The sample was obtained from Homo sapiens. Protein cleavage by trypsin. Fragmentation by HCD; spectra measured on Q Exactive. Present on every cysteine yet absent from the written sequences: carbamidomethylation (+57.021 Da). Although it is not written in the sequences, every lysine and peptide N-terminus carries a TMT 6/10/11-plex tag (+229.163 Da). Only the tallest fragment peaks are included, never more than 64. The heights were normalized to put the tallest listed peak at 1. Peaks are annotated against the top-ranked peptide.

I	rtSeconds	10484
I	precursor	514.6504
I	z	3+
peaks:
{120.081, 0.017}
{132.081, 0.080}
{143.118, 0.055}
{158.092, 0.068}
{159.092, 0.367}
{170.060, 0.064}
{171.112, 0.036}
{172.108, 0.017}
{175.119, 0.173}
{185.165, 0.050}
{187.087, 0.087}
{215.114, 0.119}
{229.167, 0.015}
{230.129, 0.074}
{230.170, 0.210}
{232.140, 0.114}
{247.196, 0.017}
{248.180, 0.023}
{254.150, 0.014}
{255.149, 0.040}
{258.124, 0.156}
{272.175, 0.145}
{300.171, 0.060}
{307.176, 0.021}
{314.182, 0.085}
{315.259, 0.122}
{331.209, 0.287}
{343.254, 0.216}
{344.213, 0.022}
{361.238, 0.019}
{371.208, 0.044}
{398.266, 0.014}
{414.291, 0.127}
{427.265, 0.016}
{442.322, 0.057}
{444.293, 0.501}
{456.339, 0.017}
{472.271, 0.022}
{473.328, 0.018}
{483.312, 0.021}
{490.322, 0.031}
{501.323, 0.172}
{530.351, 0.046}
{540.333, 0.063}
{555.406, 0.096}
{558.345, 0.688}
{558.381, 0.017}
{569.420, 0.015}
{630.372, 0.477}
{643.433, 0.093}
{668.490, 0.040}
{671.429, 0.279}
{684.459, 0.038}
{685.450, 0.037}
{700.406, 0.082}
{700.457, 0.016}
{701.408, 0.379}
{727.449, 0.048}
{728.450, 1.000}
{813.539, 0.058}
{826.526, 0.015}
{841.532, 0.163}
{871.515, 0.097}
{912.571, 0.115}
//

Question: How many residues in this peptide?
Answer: Number of residues: 13.

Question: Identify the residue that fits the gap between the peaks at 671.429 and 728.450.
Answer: Difference 57.021, in line with glycine (G) (residue mass 57.021).

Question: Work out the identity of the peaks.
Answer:
ion	m/z
internal GL-CO	143.118
y1-NH3	158.092
immonium W	159.092
internal GL	171.112
y1	175.119
y2-NH3	215.114
internal AW-CO	230.129
whole tag	230.170
y2	232.140
internal AW	258.124
internal WI-CO	272.175
internal WI	300.171
y5-NH3²⁺	307.176
y3-NH3	314.182
a1	315.259
y3	331.209
b1	343.254
internal LAW	371.208
b2	414.291
y4-NH3	427.265
y4	444.293
a3	473.328
b3-H2O	483.312
b3	501.323
a4	530.351
b4-H2O	540.333
b4	558.345
y5	630.372
a5	643.433
b5	671.429
a6	700.457
y6	701.408
b6	728.450
a7	813.539
b7	841.532
y8	871.515
b8	912.571

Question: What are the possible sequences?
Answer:
#1 IASGLGLAWIVGR (confidence 0.99)

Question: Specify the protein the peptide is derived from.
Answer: Glutathione S-transferase 3, mitochondrial (MGST3, O14880), residues 85 to 97.

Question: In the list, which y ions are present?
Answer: y1, y2, y3, y4, y5, y6 and y8.

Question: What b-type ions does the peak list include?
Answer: b1, b2, b3, b4, b5, b6, b7 and b8.

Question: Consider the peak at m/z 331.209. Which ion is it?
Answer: The peak at m/z 331.209 belongs to y3, i.e. the last 3 residues (VGR), charge 1+.